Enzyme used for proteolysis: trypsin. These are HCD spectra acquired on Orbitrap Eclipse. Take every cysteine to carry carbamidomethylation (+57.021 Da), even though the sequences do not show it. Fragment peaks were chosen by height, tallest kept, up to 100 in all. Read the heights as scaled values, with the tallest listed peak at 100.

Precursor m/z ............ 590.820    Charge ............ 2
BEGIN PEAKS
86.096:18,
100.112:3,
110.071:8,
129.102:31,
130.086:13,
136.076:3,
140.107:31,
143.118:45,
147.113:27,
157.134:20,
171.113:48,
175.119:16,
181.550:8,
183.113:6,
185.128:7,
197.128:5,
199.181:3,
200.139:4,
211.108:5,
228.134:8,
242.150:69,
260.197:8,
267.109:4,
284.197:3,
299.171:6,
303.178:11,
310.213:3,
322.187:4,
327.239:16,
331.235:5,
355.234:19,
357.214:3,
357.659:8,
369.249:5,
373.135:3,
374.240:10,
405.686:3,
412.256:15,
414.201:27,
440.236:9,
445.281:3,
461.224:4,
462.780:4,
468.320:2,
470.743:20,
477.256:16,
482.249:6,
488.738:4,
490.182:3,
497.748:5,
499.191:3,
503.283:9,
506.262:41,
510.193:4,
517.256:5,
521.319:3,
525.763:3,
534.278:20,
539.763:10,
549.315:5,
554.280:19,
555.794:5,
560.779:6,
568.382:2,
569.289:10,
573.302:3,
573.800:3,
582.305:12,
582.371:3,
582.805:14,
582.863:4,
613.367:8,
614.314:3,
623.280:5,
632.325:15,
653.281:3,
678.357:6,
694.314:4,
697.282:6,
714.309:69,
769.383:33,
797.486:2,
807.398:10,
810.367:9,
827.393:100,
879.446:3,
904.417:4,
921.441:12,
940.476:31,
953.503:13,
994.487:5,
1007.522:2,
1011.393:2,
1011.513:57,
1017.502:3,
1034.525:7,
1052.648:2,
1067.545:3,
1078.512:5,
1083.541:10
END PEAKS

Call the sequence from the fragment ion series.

The precursor is at m/z 590.820, its charge is 2+, and its neutral mass is 1179.625 Da.

y series (read from the C-terminus; start 19.018, water plus a proton):
y1 147.113: +128.095 = K
y2 260.197: +113.084 = L/I
y3 374.240: +114.043 = N
y4 503.283: +129.043 = E
y5 632.325: +129.042 = E
y6 769.383: +137.058 = H
y 953.503: +184.120 = a gap consistent with A + L/I
y 1067.545: +114.042 = N
Last y ion to whole peptide (MH+): 113.09 = L/I

b series, reading in from the N-terminus, initial value a proton (1.007):
b2 228.134: +227.127 = a gap consistent with A + R, or L/I + N, or Q + V
b 412.256: +184.122 = a gap consistent with A + L/I
b 549.315: +137.059 = H
b 678.357: +129.042 = E
b 807.398: +129.041 = E
b 921.441: +114.043 = N
b 1034.525: +113.084 = L/I
MH+ - H2O - last b ion: 128.10 = K

The steps fix LN{184.122}HEENLK, where a mass stands for residues that they leave open. Mass does not tell L from I, so L stands for either.

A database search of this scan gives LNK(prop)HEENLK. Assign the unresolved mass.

184.122 Da is K(prop), whose residues add up to 184.121.
The whole peptide comes to 1179.625 Da, against 1179.625 measured.

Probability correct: 0.90
Matched peaks:
- 86.096: immonium L/I
- 110.071: immonium H
- 129.102: y1-H2O
- 130.086: y1-NH3
- 147.113: y1
- 200.139: a2
- 211.108: b2-NH3
- 228.134: b2
- 260.197: y2
- 357.214: y3-NH3
- 373.135: int EEN
- 374.240: y3
- 412.256: b3
- 461.224: b7^2
- 477.256: y7^2
- 503.283: y4
- 510.193: int HEEN
- 521.319: a4
- 525.763: y8-NH3^2
- 534.278: y8^2
- 549.315: b4
- 582.305: precursor-NH3^2
- 582.805: precursor-NH3^2+i
- 614.314: y5-H2O
- 632.325: y5
- 678.357: b5
- 769.383: y6
- 807.398: b6
- 904.417: b7-NH3
- 921.441: b7
- 953.503: y7
- 1017.502: b8-NH3
- 1034.525: b8
- 1067.545: y8